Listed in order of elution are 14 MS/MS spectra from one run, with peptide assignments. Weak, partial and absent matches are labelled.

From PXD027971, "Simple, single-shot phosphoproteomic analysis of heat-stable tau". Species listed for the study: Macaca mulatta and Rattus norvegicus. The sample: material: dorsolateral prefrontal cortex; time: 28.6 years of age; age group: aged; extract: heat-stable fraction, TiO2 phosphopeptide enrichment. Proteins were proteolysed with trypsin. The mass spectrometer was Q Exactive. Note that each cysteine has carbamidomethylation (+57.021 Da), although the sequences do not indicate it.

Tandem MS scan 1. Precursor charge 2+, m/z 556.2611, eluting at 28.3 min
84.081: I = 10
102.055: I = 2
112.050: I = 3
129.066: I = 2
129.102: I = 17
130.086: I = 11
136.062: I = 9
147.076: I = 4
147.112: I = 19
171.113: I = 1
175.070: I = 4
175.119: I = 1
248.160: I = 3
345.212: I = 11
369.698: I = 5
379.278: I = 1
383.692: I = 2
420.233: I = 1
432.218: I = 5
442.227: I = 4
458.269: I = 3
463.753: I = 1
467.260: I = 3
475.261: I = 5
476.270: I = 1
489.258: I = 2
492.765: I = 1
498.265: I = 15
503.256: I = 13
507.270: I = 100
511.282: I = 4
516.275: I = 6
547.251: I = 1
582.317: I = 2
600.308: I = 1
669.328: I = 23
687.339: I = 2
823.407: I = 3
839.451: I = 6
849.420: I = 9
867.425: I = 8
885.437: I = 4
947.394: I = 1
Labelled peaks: 507.270 is precursor-98^2+, 669.328 is b(7)-98, 147.112 is y(1), 129.102 is y(1)-18, 503.256 is b(5), 130.086 is y(1)-17, 345.212 is y(3), 84.081 is imm. K-17, 867.425 is b(9)-98, 432.218 is b(4), 475.261 is a(5), 147.076 is a(2), 511.282 is y(5)-98, 175.070 is b(2), 248.160 is y(2), 582.317 is y(6)-98, 383.692 is b(8)-98^2+, 547.251 is precursor-18^2+, 947.394 is b(9)-18, 600.308 is b(6), 463.753 is y(9)-98^2+
Interpretation: SSTRAPS(ph)PTK
How sure: 0.99
Other possibilities: none close
Mods: phosphorylation on S7 | Calculated monoisotopic mass: 1110.5071 Da | Mass error: +0.5 ppm | Bond coverage: 7 of 9 | Precursor neutral mass: 1110.508 Da

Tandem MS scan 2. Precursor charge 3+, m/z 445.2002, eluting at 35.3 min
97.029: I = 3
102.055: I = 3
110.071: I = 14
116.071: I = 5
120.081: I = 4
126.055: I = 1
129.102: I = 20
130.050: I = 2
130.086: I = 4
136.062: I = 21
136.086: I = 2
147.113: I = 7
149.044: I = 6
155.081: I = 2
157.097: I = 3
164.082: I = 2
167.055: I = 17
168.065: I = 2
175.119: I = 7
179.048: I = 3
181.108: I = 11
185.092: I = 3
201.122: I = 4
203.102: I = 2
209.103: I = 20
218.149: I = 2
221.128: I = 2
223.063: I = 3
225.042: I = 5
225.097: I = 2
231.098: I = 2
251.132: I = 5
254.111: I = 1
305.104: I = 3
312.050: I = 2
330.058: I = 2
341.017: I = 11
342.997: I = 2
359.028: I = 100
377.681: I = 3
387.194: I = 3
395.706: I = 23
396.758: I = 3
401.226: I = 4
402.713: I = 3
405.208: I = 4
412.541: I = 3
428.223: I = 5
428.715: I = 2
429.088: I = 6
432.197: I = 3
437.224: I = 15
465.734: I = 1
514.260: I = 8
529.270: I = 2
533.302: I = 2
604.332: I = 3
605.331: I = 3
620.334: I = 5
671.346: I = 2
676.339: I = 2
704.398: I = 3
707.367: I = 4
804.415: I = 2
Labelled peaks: 209.103 is b(2), 437.224 is y(8)-98^2+, 110.071 is imm. H, 181.108 is a(2), 514.260 is y(10)-98^2+, 175.119 is y(1), 620.334 is y(5), 707.367 is y(6), 405.208 is y(3), 432.197 is b(5)-98, 402.713 is y(7)^2+, 102.055 is imm. E, 412.541 is precursor-98^3+, 387.194 is y(3)-18, 804.415 is y(7), 533.302 is y(4), 465.734 is y(9)-98^2+
Interpretation: HAPGS(ph)PSSKTER
How sure: 0.99
Other possibilities: none close
Mods: phosphorylation on S5 | Calculated monoisotopic mass: 1332.5823 Da | Mass error: -2.7 ppm | Bond coverage: 7 of 11 | Precursor neutral mass: 1332.579 Da

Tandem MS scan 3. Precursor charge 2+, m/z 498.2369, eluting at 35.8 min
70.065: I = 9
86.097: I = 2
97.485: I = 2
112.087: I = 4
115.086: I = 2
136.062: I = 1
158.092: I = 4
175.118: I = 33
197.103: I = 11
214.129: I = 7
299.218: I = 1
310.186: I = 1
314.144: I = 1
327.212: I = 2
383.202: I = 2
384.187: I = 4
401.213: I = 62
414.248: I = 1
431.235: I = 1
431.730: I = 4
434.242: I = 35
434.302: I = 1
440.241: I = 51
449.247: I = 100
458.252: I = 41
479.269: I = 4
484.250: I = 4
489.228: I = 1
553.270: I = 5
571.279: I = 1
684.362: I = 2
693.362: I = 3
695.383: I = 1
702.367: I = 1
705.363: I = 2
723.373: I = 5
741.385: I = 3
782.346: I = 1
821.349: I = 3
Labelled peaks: 449.247 is precursor-98^2+, 401.213 is y(3), 175.118 is y(1), 197.103 is b(2)-17, 70.065 is imm. P, 214.129 is b(2), 723.373 is b(7)-98, 484.250 is y(4)-98, 158.092 is y(1)-17, 112.087 is imm. R-17, 384.187 is y(3)-17, 821.349 is b(7), 86.097 is imm. L/I, 684.362 is y(6)-98, 327.212 is b(3), 383.202 is y(3)-18, 489.228 is precursor-18^2+, 782.346 is y(6), 571.279 is y(5)-98, 414.248 is b(4), 310.186 is b(3)-17, 299.218 is a(3)
Interpretation: GRIST(ph)PER
How sure: 0.99
Other possibilities: none close
Mods: phosphorylation on T5 | Calculated monoisotopic mass: 994.4597 Da | Mass error: -0.5 ppm | Bond coverage: 5 of 7 | Precursor neutral mass: 994.459 Da

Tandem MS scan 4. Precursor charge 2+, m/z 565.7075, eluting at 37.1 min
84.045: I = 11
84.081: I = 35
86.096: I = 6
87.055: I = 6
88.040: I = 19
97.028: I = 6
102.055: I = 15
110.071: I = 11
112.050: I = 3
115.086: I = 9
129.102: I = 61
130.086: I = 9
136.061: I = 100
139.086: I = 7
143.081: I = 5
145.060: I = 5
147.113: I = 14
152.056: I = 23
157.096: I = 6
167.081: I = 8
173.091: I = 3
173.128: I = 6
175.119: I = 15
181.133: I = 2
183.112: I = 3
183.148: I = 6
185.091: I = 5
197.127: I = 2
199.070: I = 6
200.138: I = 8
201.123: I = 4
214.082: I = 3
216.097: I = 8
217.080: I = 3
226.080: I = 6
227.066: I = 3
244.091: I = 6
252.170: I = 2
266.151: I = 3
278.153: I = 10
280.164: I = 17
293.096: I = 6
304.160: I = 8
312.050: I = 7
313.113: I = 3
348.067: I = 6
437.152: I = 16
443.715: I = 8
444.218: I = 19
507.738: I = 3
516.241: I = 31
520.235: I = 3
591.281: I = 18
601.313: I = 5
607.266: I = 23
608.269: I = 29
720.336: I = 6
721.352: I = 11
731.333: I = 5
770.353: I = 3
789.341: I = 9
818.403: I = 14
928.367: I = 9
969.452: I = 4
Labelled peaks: 129.102 is y(1)-18, 84.081 is imm. K-17, 591.281 is y(5), 102.055 is imm. E, 147.113 is y(1), 84.045 is imm. E-18, 278.153 is y(2), 789.341 is y(7)-98, 130.086 is y(1)-17, 216.097 is a(2), 226.080 is b(2)-18, 87.055 is a(1), 244.091 is b(2), 227.066 is b(2)-17, 313.113 is b(3)-98
Interpretation: NES(ph)EPSEMK
How sure: 0.90
Other possibilities: none close
Mods: phosphorylation on S3 | Calculated monoisotopic mass: 1129.3999 Da | Mass error: +0.5 ppm | Bond coverage: 4 of 8 | Precursor neutral mass: 1129.400 Da

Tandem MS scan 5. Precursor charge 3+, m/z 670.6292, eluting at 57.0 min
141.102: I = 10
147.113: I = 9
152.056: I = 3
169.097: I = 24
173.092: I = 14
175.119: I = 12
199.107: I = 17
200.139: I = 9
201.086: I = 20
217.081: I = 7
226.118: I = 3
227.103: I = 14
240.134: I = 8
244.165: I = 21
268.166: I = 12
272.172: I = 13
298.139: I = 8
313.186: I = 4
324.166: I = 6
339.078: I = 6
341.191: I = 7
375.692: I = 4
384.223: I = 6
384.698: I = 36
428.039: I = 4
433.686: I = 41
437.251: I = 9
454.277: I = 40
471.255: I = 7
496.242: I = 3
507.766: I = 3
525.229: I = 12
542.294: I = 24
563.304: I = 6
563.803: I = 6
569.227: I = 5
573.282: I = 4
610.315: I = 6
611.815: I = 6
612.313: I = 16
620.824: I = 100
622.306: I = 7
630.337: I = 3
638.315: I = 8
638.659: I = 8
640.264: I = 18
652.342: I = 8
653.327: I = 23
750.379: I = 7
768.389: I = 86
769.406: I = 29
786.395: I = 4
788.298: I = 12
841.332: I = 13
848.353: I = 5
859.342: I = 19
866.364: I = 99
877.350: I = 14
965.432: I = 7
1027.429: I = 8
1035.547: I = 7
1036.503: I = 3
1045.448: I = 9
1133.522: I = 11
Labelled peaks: 866.364 is y(8), 768.389 is y(8)-98, 433.686 is y(8)^2+, 384.698 is y(8)-98^2+, 169.097 is internal AP, 542.294 is y(6)-98, 244.165 is y(2), 201.086 is b(2), 859.342 is b(10)-18, 640.264 is y(6), 199.107 is internal PE-28, 227.103 is internal PE, 173.092 is a(2), 877.350 is b(10), 268.166 is internal PAV, 788.298 is b(9)-18, 1133.522 is y(11), 141.102 is internal AP-28, 147.113 is y(1), 1045.448 is b(12), 240.134 is internal APA, 298.139 is internal PEA, 1027.429 is b(12)-18, 965.432 is y(9), 1035.547 is y(11)-98, 217.081 is internal SE, 471.255 is y(5)-98, 384.223 is y(4)-98, 848.353 is y(8)-18, 569.227 is y(5), 313.186 is y(3)-98
Interpretation: AETSEGSGSAPAVPEASAS(ph)PK
How sure: 0.98
Other possibilities: none close
Mods: phosphorylation on S19 | Calculated monoisotopic mass: 2008.8627 Da | Mass error: +1.5 ppm | Bond coverage: 8 of 20 | Precursor neutral mass: 2008.866 Da

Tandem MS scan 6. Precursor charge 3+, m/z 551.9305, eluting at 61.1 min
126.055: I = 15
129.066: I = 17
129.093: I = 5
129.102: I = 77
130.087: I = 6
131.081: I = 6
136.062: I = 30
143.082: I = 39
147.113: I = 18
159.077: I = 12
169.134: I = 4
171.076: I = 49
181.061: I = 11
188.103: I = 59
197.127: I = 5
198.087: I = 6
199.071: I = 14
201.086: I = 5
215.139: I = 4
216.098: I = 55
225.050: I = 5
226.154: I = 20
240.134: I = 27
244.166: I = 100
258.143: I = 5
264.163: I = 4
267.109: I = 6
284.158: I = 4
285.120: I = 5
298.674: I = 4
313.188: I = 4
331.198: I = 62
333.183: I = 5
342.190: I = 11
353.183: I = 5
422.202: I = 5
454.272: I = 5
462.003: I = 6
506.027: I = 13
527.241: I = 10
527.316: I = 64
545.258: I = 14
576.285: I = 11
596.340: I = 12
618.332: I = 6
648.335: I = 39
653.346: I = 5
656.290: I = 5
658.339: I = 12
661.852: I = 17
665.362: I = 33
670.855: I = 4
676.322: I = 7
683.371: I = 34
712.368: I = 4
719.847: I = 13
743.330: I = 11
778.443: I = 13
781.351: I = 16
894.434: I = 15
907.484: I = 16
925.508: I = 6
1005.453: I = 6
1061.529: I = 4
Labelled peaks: 244.166 is y(2), 129.102 is y(1)-18, 527.316 is y(5), 331.198 is y(3), 188.103 is a(2), 216.098 is b(2), 683.371 is y(7)-98, 240.134 is internal EK-18, 226.154 is y(2)-18, 147.113 is y(1), 781.351 is y(7), 894.434 is y(8), 199.071 is b(2)-17, 719.847 is y(13)^2+, 596.340 is y(6)-98, 159.077 is internal SA, 342.190 is y(7)-98^2+, 576.285 is y(10)^2+, 676.322 is y(12)^2+, 131.081 is internal SA-28, 130.087 is y(1)-17, 925.508 is y(9)-98, 198.087 is b(2)-18, 285.120 is b(3)-18, 258.143 is internal EK, 201.086 is internal AE, 197.127 is internal PV, 298.674 is y(6)-98^2+, 284.158 is internal PVS, 670.855 is y(13)-98^2+, 264.163 is y(5)^2+, 313.188 is y(3)-18, 169.134 is internal PV-28
Interpretation: NTSAEKELSS(ph)PVSPK
How sure: 0.95
Other possibilities: none close
Mods: phosphorylation on S10 | Calculated monoisotopic mass: 1652.7658 Da | Mass error: +2.3 ppm | Bond coverage: 9 of 14 | Precursor neutral mass: 1652.770 Da

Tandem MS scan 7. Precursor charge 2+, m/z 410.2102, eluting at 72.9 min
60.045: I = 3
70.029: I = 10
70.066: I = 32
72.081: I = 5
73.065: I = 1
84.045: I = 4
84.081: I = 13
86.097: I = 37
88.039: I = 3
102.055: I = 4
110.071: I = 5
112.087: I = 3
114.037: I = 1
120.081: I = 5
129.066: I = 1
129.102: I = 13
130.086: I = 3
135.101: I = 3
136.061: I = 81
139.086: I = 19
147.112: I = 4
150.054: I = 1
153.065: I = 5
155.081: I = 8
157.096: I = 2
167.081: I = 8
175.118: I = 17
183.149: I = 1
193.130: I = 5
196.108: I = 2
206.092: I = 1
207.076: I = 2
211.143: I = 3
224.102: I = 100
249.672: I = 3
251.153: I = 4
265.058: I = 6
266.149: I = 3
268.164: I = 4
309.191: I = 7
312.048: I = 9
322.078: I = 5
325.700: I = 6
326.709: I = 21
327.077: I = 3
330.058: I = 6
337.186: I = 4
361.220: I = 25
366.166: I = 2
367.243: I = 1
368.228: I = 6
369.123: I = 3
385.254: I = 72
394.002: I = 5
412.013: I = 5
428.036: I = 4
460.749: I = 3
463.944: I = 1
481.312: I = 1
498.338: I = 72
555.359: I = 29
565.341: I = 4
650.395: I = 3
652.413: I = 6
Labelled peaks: 224.102 is b(3)-98, 385.254 is y(3), 498.338 is y(4), 86.097 is imm. L/I, 70.066 is imm. P, 555.359 is y(5), 361.220 is precursor-98^2+, 326.709 is y(6)^2+, 175.118 is y(1), 167.081 is b(2)-98, 155.081 is internal PG, 265.058 is b(2), 652.413 is y(6), 368.228 is y(3)-17, 322.078 is b(3), 337.186 is b(4)-98, 268.164 is internal PGL, 211.143 is internal LP, 249.672 is y(4)^2+, 112.087 is imm. R-17, 481.312 is y(4)-17, 183.149 is internal LP-28, 367.243 is y(3)-18
Interpretation: S(ph)PGLPIR
How sure: 0.95
Other possibilities: none close
Mods: phosphorylation on S1 | Calculated monoisotopic mass: 818.4052 Da | Mass error: +0.8 ppm | Bond coverage: 5 of 6 | Precursor neutral mass: 818.406 Da

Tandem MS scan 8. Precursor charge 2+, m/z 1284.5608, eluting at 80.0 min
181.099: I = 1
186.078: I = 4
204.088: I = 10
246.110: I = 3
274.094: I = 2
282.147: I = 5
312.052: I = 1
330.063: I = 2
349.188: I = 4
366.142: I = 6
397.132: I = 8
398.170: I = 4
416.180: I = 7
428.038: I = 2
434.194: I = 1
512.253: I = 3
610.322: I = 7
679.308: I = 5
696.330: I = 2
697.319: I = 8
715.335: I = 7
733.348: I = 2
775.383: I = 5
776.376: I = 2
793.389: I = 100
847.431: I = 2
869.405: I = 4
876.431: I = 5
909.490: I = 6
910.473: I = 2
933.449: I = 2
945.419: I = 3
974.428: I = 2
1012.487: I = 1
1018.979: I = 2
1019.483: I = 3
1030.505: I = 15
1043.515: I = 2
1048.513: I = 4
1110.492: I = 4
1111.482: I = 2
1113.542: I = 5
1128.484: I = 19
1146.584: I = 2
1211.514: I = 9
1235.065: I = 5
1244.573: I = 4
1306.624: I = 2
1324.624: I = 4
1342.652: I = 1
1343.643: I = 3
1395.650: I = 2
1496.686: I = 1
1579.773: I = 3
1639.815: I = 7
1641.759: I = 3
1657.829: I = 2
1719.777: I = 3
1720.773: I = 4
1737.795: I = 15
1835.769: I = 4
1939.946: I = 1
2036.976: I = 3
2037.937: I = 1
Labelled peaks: 793.389 is y(7), 1128.484 is y(10), 1737.795 is y(17)-98, 1030.505 is y(10)-98, 1211.514 is y(11)-98, 715.335 is b(8)-18, 416.180 is b(5)-18, 282.147 is internal PPS, 679.308 is y(6)-17, 876.431 is y(8)-98, 775.383 is y(7)-18, 1835.769 is y(17), 869.405 is b(10)-18, 349.188 is y(3), 1324.624 is y(12)-98, 1110.492 is y(10)-18, 246.110 is b(3), 512.253 is y(4), 2036.976 is y(20)-98, 1019.483 is y(20)-98^2+ M+1, 776.376 is y(7)-17, 974.428 is b(11), 1018.979 is y(20)-98^2+, 733.348 is b(8), 696.330 is y(6), 1395.650 is y(13)-98, 933.449 is y(9)-98, 434.194 is b(5), 1342.652 is b(15)-98, 1496.686 is y(14)-98
Interpretation: SGTSTPTTPGSTAIT(ph)PGT(ph)PPSYSSR
How sure: 0.90
Other possibilities: none close
Mods: phosphorylation on T15 and phosphorylation on T18 | Calculated monoisotopic mass: 2567.0830 Da | Mass error: +9.4 ppm | Bond coverage: 9 of 24 | Precursor neutral mass: 2567.107 Da

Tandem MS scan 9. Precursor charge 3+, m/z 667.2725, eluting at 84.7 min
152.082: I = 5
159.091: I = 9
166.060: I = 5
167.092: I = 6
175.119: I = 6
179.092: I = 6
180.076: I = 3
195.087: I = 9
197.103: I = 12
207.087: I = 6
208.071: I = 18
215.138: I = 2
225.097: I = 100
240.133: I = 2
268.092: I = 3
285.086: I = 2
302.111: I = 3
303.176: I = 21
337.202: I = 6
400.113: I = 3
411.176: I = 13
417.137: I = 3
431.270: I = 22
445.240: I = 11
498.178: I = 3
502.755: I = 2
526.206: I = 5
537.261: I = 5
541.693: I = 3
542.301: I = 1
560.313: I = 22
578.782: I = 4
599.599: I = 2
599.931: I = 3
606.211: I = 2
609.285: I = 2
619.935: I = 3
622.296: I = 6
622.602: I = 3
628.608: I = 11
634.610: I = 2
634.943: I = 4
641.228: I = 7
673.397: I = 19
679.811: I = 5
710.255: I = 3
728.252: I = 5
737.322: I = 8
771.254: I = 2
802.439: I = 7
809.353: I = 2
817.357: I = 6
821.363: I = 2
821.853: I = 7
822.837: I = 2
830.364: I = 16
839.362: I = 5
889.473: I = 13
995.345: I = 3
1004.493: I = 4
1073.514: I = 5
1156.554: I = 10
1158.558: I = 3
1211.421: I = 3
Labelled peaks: 225.097 is b(2), 560.313 is y(5), 431.270 is y(4), 303.176 is y(3), 673.397 is y(6), 411.176 is b(3), 889.473 is y(8), 197.103 is a(2), 445.240 is y(8)^2+, 159.091 is imm. W, 802.439 is y(7), 641.228 is b(5), 207.087 is b(2)-18, 175.119 is y(1), 337.202 is y(6)^2+, 1073.514 is y(10)-98, 537.261 is y(10)-98^2+, 839.362 is y(15)-98^2+, 526.206 is b(4), 1004.493 is y(9), 634.943 is precursor-98^3+ M+1, 302.111 is internal WD, 417.137 is internal WDD, 710.255 is b(6)-18, 634.610 is precursor-98^3+, 502.755 is y(9)^2+, 542.301 is y(5)-18
Interpretation: SHWDDSTS(ph)DSELEKGAR
How sure: 0.95
Other possibilities: none close
Mods: phosphorylation on S8 | Calculated monoisotopic mass: 1998.7956 Da | Mass error: +0.0 ppm | Bond coverage: 12 of 16 | Precursor neutral mass: 1998.796 Da

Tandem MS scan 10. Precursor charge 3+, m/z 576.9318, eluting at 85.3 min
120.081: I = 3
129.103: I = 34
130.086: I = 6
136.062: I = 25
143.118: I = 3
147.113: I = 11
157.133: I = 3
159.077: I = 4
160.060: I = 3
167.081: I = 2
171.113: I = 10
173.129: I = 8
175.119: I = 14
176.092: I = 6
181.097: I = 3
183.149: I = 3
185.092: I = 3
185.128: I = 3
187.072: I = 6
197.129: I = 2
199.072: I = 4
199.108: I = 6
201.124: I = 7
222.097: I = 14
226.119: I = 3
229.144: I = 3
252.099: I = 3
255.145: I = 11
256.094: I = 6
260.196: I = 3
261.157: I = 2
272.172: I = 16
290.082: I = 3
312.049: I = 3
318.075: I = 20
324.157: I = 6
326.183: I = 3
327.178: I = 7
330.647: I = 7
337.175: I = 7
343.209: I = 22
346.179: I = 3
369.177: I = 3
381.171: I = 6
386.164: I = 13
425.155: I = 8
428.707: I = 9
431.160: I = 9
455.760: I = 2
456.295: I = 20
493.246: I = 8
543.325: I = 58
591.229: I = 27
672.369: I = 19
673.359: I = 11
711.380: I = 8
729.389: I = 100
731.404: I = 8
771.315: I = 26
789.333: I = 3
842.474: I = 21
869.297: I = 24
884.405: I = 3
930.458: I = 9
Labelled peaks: 729.389 is y(7), 543.325 is y(5), 591.229 is b(5)-98, 869.297 is b(7)-18, 343.209 is y(3), 842.474 is y(8), 456.295 is y(4), 672.369 is y(6), 272.172 is y(2), 175.119 is y(1), 255.145 is y(2)-17, 171.113 is internal LG, 425.155 is b(3), 711.380 is y(7)-18, 173.129 is internal SL-28, 201.124 is internal SL, 327.178 is b(3)-98, 187.072 is internal GE, 199.108 is internal PT, 159.077 is internal GE-28, 181.097 is internal PT-18, 143.118 is internal LG-28, 326.183 is y(3)-17, 789.333 is b(7)-98, 185.128 is internal LA, 157.133 is internal LA-28
Interpretation: TRS(ph)PS(ph)PTLGESLAPR
How sure: 0.80
Other possibilities: T(ph)RSPS(ph)PTLGESLAPR, 0.15
These differ only in where the modification sits.
Precursor neutral mass: 1727.774 Da

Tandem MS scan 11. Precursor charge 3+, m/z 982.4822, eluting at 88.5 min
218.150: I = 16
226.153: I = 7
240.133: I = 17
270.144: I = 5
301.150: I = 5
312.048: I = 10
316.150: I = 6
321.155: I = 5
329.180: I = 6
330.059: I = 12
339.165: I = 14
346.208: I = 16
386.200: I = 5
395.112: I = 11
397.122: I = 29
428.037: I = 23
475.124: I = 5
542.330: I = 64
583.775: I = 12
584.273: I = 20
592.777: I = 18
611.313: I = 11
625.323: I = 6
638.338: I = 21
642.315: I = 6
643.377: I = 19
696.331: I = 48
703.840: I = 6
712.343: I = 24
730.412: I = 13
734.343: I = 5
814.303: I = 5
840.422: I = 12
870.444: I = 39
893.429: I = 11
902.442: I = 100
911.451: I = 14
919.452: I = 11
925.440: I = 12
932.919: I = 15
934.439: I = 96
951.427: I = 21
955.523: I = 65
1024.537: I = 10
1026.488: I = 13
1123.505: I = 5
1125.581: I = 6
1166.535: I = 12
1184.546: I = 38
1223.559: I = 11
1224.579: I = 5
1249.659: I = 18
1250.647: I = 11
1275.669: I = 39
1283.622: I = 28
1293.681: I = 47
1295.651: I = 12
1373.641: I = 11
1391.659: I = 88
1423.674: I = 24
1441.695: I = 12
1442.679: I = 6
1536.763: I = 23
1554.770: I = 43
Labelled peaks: 1391.659 is y(13), 955.523 is y(9), 542.330 is y(5), 696.331 is y(13)^2+, 1293.681 is y(13)-98, 1554.770 is b(16), 1184.546 is b(12), 1283.622 is b(13), 712.343 is b(15)-18^2+, 1423.674 is b(15)-18, 1536.763 is b(16)-18, 584.273 is b(12)-17^2+, 643.377 is y(6), 592.777 is b(12)^2+, 240.133 is b(2)-17, 218.150 is y(2), 346.208 is y(3), 911.451 is b(9), 730.412 is y(7), 1026.488 is b(10), 840.422 is b(8), 1166.535 is b(12)-18, 1441.695 is b(15), 583.775 is b(12)-18^2+, 611.313 is b(6), 1373.641 is y(13)-18, 1223.559 is y(11), 1024.537 is y(10)-98, 642.315 is b(13)^2+, 1125.581 is y(11)-98, 329.180 is y(3)-17, 270.144 is internal PAT, 386.200 is b(3), 301.150 is internal ATQ
Interpretation: KQEGPATQADSAVGTLPATS(ph)PQSTPVQAK
How sure: 0.95
Other possibilities: none close
Mods: phosphorylation on S20 | Calculated monoisotopic mass: 2944.4179 Da | Mass error: +2.3 ppm | Bond coverage: 16 of 28 | Precursor neutral mass: 2944.425 Da

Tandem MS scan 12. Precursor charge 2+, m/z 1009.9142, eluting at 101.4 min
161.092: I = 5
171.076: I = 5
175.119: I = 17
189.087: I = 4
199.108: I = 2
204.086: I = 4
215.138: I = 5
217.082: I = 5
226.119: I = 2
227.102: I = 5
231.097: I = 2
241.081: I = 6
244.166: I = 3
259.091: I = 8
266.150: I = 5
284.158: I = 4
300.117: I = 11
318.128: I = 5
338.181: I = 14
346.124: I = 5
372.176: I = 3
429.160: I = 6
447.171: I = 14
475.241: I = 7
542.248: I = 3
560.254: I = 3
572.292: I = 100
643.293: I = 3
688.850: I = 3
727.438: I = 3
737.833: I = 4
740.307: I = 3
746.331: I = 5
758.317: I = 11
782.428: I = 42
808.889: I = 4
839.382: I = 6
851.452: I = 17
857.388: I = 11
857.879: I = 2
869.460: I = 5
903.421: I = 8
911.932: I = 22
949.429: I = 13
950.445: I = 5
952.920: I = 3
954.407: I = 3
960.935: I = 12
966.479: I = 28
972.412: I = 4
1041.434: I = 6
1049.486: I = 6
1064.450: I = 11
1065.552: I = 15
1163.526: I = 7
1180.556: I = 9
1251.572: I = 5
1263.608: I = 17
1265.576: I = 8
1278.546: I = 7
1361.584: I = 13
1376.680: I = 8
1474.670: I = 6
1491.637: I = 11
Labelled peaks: 572.292 is y(4), 782.428 is y(6), 966.479 is y(8)-98, 175.119 is y(1), 851.452 is y(7)-98, 1065.552 is y(9)-98, 447.171 is b(4), 338.181 is y(2), 1361.584 is y(11)-98, 949.429 is y(7), 1064.450 is y(8), 758.317 is b(7)-98, 857.388 is b(8)-98, 300.117 is b(3)-18, 259.091 is internal EE, 1278.546 is y(10), 1163.526 is y(9), 475.241 is y(3), 1474.670 is y(12)-98, 241.081 is internal EE-18, 429.160 is b(4)-18, 318.128 is b(3), 161.092 is a(2), 171.076 is b(2)-18, 346.124 is internal SEE, 217.082 is internal SE, 972.412 is b(9)-98, 737.833 is y(12)-98^2+, 189.087 is b(2), 560.254 is b(5), 372.176 is internal EEL, 643.293 is b(6)-98, 542.248 is b(5)-18, 231.097 is internal EE-28
Interpretation: TSEELT(ph)DVDS(ph)PLPHYR
How sure: 0.99
Other possibilities: none close
Mods: phosphorylation on T6 and phosphorylation on S10 | Calculated monoisotopic mass: 2017.8071 Da | Mass error: +3.3 ppm | Bond coverage: 13 of 15 | Precursor neutral mass: 2017.814 Da

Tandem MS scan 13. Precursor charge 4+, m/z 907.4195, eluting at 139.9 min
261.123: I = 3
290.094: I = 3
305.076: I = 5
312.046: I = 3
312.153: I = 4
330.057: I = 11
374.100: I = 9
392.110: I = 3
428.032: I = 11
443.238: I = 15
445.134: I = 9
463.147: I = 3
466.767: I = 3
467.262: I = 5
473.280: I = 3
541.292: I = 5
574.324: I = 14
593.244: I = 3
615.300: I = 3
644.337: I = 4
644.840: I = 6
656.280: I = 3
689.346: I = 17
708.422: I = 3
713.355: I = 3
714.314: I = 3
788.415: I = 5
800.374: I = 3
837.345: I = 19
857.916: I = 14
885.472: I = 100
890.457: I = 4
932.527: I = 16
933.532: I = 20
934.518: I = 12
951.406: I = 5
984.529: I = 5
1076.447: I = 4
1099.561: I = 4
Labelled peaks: 885.472 is y(9), 689.346 is y(7), 443.238 is y(9)^2+, 574.324 is y(6), 374.100 is b(3)-18, 445.134 is b(4)-18, 305.076 is b(2), 984.529 is y(10), 788.415 is y(8), 1099.561 is y(11), 312.153 is internal DVP, 463.147 is b(4), 473.280 is y(5), 392.110 is b(3), 290.094 is internal SDS
Interpretation: (ac)-M(ox)DSAGQDINLNS(ph)PNKGLLSDSMTDVPVDTGVAAR
How sure: 0.55
Other possibilities: (ac)-M(ox)DSAGQDINLNSPNKGLLSDS(ph)MTDVPVDTGVAAR, 0.15; (ac)-M(ox)DSAGQDINLNSPNKGLLS(ph)DSMTDVPVDTGVAAR, 0.15; none of these, 0.15
These differ only in where the modification sits.
Precursor neutral mass: 3625.649 Da

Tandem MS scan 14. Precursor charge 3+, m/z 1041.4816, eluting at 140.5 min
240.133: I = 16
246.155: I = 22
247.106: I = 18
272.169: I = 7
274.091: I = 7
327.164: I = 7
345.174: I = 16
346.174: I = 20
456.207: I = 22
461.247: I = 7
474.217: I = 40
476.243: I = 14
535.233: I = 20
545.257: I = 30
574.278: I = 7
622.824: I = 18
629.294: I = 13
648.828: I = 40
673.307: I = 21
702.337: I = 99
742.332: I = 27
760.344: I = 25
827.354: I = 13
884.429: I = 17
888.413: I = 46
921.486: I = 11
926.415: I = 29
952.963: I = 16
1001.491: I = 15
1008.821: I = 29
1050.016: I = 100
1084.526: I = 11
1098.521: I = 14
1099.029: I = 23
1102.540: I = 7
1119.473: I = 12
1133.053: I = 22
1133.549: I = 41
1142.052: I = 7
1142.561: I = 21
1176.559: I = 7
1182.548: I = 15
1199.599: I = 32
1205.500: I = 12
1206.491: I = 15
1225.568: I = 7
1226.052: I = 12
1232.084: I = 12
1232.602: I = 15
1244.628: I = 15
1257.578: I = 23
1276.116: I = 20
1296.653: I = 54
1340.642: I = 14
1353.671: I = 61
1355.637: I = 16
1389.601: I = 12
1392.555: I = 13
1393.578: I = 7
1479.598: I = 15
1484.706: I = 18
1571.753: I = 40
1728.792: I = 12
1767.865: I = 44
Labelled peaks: 1050.016 is y(19)^2+, 702.337 is y(6), 1353.671 is y(12), 1296.653 is y(11), 888.413 is y(7), 1767.865 is y(16), 1133.549 is y(21)-98^2+ M+1, 648.828 is y(11)^2+, 474.217 is b(4), 1571.753 is y(14), 1199.599 is y(10), 545.257 is b(5), 1008.821 is precursor-98^3+, 926.415 is b(9)-98, 742.332 is b(7)-18, 760.344 is b(7), 1257.578 is b(12)-98, 246.155 is y(2), 456.207 is b(4)-18, 1133.053 is y(21)-98^2+, 673.307 is b(6), 1276.116 is y(24)-98^2+, 1484.706 is y(13), 884.429 is y(16)^2+, 952.963 is y(17)^2+, 345.174 is b(3), 1001.491 is y(8), 476.243 is y(4), 1340.642 is y(25)-98^2+, 629.294 is b(12)-98^2+, 1728.792 is b(17)-98, 1084.526 is y(9)-18, 1102.540 is y(9), 1225.568 is y(22)^2+, 1176.559 is y(22)-98^2+, 327.164 is b(3)-18
Interpretation: SEKEAQSPS(ph)PPHPVSMGPPTLWPETEAR
How sure: 0.98
Other possibilities: none close
Mods: phosphorylation on S9 | Calculated monoisotopic mass: 3121.4216 Da | Mass error: +0.4 ppm | Bond coverage: 19 of 27 | Precursor neutral mass: 3121.423 Da